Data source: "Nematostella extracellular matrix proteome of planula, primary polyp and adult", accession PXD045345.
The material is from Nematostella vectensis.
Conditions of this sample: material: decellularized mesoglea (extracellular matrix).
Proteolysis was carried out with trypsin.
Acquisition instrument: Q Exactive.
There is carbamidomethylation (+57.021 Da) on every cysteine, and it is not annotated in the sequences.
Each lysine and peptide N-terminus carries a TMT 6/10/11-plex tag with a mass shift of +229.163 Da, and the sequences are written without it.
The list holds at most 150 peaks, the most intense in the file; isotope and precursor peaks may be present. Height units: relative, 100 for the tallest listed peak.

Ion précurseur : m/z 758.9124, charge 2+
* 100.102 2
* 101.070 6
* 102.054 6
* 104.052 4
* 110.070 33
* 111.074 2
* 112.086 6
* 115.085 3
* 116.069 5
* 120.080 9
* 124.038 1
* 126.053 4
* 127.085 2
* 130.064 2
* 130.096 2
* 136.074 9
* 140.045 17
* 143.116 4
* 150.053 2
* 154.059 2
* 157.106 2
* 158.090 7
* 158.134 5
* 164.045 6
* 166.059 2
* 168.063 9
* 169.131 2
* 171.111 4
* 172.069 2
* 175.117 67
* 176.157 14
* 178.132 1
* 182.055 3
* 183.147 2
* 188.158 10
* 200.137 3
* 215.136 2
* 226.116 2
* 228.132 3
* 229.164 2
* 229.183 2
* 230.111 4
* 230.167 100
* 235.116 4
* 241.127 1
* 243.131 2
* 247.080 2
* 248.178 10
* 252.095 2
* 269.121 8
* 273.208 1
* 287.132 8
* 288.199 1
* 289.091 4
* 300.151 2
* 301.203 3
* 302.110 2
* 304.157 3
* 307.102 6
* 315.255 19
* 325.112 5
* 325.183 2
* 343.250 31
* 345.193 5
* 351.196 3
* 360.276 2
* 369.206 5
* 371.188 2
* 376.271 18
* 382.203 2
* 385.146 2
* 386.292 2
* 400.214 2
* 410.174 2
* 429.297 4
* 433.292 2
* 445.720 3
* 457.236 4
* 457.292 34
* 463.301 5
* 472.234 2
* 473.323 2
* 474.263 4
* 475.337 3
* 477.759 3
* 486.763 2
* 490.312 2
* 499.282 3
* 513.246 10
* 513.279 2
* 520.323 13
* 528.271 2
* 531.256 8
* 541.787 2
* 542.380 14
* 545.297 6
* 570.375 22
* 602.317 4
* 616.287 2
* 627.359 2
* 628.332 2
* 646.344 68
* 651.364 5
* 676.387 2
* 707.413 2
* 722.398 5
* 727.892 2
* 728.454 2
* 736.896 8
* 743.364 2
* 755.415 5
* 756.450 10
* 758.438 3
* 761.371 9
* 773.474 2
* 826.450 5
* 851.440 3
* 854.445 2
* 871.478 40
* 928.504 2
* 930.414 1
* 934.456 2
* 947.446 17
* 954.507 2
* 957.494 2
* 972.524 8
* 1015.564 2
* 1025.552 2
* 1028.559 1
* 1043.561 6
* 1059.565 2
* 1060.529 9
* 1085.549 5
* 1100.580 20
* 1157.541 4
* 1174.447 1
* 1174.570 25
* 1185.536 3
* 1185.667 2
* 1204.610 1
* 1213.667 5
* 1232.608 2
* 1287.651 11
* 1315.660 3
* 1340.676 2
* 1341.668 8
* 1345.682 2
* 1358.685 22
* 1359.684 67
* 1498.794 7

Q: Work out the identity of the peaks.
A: y(1) 175.117; y(2) 304.157; y(4) 474.263; y(5) 545.297; y(6) 646.344; y(7) 761.371; y(8) 947.446; y(9) 1060.529; y(10) 1174.570; b(1) 343.250; b(2) 457.292; b(3) 570.375; b(4) 756.450; b(5) 871.478; b(6) 972.524; b(7) 1043.561; b(8) 1100.580; b(9) 1213.667; y(1)-H2O 157.106; y(1)-NH3 158.090; y(2)-NH3 287.132; y(3)-NH3 400.214; y(4)-NH3 457.236; y(5)-NH3 528.271; y(6)-H2O 628.332; y(7)-H2O 743.364; y(8)-NH3 930.414; y(10)-NH3 1157.541; b(5)-NH3 854.445; b(6)-H2O 954.507; b(7)-H2O 1025.552; a(1) 315.255; a(2) 429.297; a(3) 542.380; a(4) 728.454; a(7) 1015.564; a(9) 1185.667; internal GL-CO 143.116; internal GL 171.111; internal NI-CO 200.137; internal LE-CO 215.136; internal NI 228.132; internal TAG 230.111; internal LE 243.131; internal GLE 300.151; internal WD 302.110; internal AGLE 371.188; Imm-E 102.054; Imm-R-NH3 112.086; cleaved tag 230.167

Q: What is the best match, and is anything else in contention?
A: LNIWDTAGLER - secure

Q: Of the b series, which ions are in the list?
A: b1, b2, b3, b4, b5, b6, b7, b8 and b9.

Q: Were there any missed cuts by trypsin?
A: None were missed.